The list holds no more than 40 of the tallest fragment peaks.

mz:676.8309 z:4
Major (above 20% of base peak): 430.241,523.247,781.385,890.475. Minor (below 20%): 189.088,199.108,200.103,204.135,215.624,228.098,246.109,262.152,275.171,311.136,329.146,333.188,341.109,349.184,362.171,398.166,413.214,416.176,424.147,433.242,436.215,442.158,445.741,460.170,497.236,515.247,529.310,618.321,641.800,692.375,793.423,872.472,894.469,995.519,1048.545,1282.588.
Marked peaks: y3 +GTR (333.19); y4 +P (430.24); y4++ (215.62); y5 +V (529.31); y6 +Y (692.38); y7 +T (793.42); y8 +P (890.48); y8++ (445.74); y10 +SA (1048.55); b3 +SGT (246.11); y4-NH3 (413.21); y8-H2O (872.47); b3-H2O (228.10); b4-H2O (329.15); b5-H2O (416.18); b6-H2O (515.25); int(TS) (189.09); int(PT) (199.11); int(PTY) (362.17)
Candidate: SGTTSVSSKSSSSRSTESAPTYVPGTR [good, 90%]
Mods: none; Molecular formula: C109H182N34O46; Matched intensity: 59%; Bonds covered: 8 of 26; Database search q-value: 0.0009; From protein: Uncharacterized protein (CHLRE_02g081250v5, A0A2K3E0L8)

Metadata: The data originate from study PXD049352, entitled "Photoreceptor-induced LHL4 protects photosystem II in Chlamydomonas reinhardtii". Organism of origin: Chlamydomonas reinhardtii. The study examines how the LHC-like protein LHL4, induced by UV-B and blue light photoreceptor signalling in Chlamydomonas reinhardtii, protects photosystem II under light stress. Crosslinking mass spectrometry was applied to LHL4-containing blue native gel bands from thylakoids to map its interaction with monomeric photosystem II core complexes. Digestion enzyme: trypsin. MS instrument: Orbitrap Exploris 480.